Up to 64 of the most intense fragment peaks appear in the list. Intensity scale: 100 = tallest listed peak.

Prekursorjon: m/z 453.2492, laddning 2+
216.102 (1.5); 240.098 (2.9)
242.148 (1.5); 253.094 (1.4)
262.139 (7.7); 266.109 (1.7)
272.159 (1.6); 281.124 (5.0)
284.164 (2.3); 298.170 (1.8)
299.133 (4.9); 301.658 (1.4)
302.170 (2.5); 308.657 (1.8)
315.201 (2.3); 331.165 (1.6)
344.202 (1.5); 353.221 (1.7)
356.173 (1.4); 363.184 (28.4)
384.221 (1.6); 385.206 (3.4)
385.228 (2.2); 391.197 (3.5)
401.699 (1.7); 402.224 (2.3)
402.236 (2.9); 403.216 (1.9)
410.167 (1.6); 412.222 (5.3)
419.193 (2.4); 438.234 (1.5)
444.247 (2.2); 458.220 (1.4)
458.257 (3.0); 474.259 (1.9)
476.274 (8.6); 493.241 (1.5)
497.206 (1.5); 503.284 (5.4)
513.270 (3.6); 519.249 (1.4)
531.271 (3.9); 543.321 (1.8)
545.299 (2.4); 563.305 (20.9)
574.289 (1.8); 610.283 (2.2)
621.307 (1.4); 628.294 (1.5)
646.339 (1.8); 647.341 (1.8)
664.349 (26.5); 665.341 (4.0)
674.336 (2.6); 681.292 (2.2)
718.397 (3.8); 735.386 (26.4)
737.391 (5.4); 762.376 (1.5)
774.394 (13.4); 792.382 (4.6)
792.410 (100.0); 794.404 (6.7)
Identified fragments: {"262.139": "y2 +DK", "363.184": "y3 +T", "476.274": "y4 +I", "563.305": "y5 +S", "664.349": "y6 +T", "735.386": "y7 +A", "792.410": "y8 +G", "242.148": "b3 +LGA", "543.321": "b6 +TSI", "458.257": "y4-H2O", "545.299": "y5-H2O", "646.339": "y6-H2O", "774.394": "y8-H2O", "412.222": "b5-H2O", "444.247": "prec-H2O^2", "302.170": "int. TSI", "403.216": "int. TSIT"}
Candidate: LGATSITDK (prob. 0.99)
Error: -3.0 ppm
Bond coverage: 7 of 8
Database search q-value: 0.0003
Source protein: Methylmalonyl CoA epimerase (CCNA_02011, A0A0H3C7Z1)
Position in protein: 26-34
Cleavage: one end was not made by the enzyme

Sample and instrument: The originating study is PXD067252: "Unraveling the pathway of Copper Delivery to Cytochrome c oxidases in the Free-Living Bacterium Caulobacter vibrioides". The specimen is from Caulobacter vibrioides NA1000. Sample details: strain: NA1000; material: whole cells. Digestion: trypsin. Data acquired on timsTOF Pro.